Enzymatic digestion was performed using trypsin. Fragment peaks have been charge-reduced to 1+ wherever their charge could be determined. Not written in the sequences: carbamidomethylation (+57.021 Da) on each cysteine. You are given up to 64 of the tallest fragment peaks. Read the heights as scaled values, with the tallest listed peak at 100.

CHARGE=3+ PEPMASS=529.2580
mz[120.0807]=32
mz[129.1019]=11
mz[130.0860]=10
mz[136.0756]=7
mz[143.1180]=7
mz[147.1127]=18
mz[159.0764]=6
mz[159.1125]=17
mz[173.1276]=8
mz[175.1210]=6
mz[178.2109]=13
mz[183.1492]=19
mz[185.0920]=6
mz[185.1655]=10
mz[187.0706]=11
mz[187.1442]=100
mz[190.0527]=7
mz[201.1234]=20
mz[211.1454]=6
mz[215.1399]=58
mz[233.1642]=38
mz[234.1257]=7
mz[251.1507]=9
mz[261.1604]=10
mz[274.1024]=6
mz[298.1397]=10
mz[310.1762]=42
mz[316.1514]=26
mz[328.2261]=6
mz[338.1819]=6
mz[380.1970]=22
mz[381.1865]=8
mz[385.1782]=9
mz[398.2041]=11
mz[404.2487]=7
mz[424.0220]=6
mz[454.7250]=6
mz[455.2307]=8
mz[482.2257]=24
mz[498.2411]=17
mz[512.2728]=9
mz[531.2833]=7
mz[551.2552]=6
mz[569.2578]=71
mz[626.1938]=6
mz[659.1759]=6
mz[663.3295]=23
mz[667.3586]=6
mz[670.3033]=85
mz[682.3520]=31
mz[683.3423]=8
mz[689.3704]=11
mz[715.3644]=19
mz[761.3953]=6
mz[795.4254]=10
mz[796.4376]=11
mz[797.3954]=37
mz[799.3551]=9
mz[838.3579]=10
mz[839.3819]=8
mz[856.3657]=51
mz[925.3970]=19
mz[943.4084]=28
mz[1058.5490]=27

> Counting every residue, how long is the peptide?
15 residues in total.

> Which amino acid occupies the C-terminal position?
Lysine, i.e. K.

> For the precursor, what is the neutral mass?
Taking the proton mass 1.00728 off the m/z and then multiplying by 3 gives 1584.752 Da.

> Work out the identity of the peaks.
y1 = 147.1127, y2 = 310.1762, y4 = 482.2257, y5 = 569.2578, y6 = 670.3033, y7 = 799.3551, y8 = 856.3657, y9 = 943.4084, b2 = 215.1399, b3 = 328.2261, y1-18 = 129.1019, y1-17 = 130.0860, y5-18 = 551.2552, y8-18 = 838.3579, y9-18 = 925.3970, b5-18 = 512.2728, a2 = 187.1442, internal GE-28 = 159.0764, internal LS-28 = 173.1276, internal GE = 187.0706, internal LS = 201.1234, internal SGE = 274.1024, internal LSD-18 = 298.1397, internal LSD = 316.1514, immonium Y = 136.0756

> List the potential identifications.
TLLSDLSGETSGDYK - 99%

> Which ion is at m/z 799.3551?
At m/z 799.3551 the ion is y7, which denotes the last 7 residues (ETSGDYK), charge 1+.